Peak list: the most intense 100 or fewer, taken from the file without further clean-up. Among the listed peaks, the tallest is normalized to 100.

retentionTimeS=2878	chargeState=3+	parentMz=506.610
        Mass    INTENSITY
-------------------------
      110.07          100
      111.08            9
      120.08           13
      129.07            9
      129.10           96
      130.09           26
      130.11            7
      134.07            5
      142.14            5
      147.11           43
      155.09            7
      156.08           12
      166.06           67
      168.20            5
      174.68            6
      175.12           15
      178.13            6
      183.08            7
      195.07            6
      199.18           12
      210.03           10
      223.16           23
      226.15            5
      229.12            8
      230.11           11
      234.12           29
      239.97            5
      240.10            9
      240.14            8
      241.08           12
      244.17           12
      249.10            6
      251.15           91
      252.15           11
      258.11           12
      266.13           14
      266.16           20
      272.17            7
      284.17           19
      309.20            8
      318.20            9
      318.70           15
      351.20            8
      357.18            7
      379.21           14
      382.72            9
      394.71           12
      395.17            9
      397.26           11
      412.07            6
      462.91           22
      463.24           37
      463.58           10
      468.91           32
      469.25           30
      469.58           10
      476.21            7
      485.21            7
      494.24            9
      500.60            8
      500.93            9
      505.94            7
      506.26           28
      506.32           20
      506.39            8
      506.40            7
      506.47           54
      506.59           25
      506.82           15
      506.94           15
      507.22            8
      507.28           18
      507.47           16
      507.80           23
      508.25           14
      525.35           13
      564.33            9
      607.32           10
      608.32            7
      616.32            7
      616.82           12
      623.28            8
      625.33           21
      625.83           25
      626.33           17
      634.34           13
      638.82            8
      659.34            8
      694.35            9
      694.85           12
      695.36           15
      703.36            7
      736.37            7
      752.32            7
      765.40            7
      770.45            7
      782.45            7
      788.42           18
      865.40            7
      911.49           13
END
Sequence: IHQEVEEQKLHK
Confidence in the match: secure, 99%
Could also be: none in contention
Molecular formula: C66H108N20O21 | Bonds covered: 11 of 11 | Protein: IQ calmodulin-binding motif-containing protein 1 (Iqcb1, Q8BP00) | Protein positions: 285-296 | Protein's organism: Mus musculus
Interpreted peaks: 110.07: H immonium | 129.10: y1-H2O+ | 251.15: b2+ | 147.11: y1+ | 468.91: y11+++ | 469.25: y11+++ M+1 | 130.09: y1-NH3+ | 625.83: y10-NH3++ | 223.16: a2+ | 625.33: y10-H2O++ | 266.16: y2-H2O+ | 284.17: y2+ | 626.33: y10-NH3++ M+1 | 695.36: y11-NH3++ M+2 | 318.70: y5-NH3++ | 266.13: internal-HQ | 508.25: b4+ | 379.21: b3+ | 525.35: y4+ | 634.34: y10++ | 911.49: y7+ | 694.85: y11-NH3++ M+1 | 258.11: internal-QE | 230.11: internal-QE-CO | 397.26: y3+ | 252.15: b2+ M+1 | 469.58: y11+++ M+2 | 607.32: b5+ | 494.24: internal-HQEV | 240.10: internal-QE-H2O | 395.17: internal-HQE | 500.93: prec-NH3+++ | 694.35: y11-NH3++ | 382.72: y6-H2O++ | 111.08: H immonium M+1 | 500.60: prec-H2O+++ | 229.12: internal-EV | 736.37: b6+ | 782.45: y6+ | 608.32: b5+ M+1 | 130.11: y1-H2O+ M+1 | 357.18: internal-QEV | 865.40: b7+ | 134.07: y2-NH3++

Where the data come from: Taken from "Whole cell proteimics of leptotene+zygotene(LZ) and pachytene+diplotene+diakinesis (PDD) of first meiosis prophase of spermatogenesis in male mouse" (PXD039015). Sample from Mus musculus. Cleaved with trypsin. Note that the data were acquired on Q Exactive Plus with HCD fragmentation.